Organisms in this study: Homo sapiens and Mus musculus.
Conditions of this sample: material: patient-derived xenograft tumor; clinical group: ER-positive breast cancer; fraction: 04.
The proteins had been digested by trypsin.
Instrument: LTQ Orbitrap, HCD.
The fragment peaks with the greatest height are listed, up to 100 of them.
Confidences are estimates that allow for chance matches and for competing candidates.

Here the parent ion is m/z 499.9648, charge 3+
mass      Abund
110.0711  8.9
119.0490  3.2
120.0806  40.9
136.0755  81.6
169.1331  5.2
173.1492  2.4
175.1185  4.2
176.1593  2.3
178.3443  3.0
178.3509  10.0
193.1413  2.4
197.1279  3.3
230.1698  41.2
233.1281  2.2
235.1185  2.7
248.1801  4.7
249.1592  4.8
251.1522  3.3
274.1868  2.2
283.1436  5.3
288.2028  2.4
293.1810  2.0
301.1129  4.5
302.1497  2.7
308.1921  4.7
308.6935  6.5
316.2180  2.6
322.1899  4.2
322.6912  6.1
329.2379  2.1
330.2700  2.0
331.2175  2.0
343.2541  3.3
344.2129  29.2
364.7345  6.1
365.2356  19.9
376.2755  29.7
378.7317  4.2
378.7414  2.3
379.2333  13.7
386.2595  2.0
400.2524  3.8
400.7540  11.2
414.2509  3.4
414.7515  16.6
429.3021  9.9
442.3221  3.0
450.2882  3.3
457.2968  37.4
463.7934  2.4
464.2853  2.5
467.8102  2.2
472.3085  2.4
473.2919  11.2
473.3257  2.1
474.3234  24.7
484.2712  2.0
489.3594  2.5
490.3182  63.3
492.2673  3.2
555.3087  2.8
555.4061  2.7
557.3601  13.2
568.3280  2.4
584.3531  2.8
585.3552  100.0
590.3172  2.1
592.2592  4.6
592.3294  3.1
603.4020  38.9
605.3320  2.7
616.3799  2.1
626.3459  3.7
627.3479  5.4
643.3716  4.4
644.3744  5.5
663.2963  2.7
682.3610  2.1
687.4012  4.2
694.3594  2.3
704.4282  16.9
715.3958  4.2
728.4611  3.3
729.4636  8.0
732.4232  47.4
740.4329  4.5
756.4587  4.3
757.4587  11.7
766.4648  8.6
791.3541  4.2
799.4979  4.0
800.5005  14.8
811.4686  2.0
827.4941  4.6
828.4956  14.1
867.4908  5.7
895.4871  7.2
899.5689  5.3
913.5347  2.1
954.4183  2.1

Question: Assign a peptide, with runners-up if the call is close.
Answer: [TMT6plex]-NLQFYLNK[TMT6plex]
Match confidence: 0.99
Could also be: none close

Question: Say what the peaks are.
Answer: 120.0806 [F immonium] | 136.0755 [Y immonium] | 230.1698 [whole tag] | 316.2180 [a1] | 344.2129 [b1] | 376.2755 [y1] | 429.3021 [a2] | 457.2968 [b2] | 472.3085 [y2-H2O] | 473.2919 [y2-NH3] | 490.3182 [y2] | 557.3601 [a3] | 568.3280 [b3-NH3] | 585.3552 [b3] | 603.4020 [y3] | 704.4282 [a4] | 715.3958 [b4-NH3] | 732.4232 [b4] | 766.4648 [y4] | 867.4908 [a5] | 895.4871 [b5] | 913.5347 [y5]

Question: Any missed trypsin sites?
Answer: There are none.

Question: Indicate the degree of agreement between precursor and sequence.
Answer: Theory gives m/z 499.9658; the error is then -2.1 ppm.

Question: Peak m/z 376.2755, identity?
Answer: At m/z 376.2755 the ion is y1, which denotes the last residue (K), charge 1+.

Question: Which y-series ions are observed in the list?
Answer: y1, y2, y3, y4 and y5.